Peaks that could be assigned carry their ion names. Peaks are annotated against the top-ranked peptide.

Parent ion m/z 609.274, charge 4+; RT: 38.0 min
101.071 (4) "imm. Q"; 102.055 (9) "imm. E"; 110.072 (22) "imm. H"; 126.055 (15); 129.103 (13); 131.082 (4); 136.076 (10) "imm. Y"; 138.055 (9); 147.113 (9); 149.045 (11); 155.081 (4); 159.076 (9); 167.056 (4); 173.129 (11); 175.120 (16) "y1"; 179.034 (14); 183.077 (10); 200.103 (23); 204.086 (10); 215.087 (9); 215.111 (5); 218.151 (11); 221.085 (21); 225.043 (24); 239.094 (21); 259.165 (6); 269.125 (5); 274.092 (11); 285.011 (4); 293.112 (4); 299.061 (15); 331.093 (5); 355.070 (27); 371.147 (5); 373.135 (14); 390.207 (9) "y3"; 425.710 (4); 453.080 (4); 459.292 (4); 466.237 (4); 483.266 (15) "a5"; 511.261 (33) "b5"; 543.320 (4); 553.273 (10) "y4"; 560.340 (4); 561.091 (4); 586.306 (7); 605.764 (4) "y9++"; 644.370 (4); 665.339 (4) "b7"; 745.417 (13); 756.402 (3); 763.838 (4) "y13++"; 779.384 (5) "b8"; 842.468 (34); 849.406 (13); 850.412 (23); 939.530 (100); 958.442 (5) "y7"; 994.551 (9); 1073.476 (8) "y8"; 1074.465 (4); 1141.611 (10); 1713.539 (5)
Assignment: RPGAEPGNEGSTAHS[Formyl]YNQYSQR, low, 40%
Observed mass: 2433.067 Da

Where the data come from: The peptides come from proteins digested with trypsin. Data acquired on Q Exactive HF.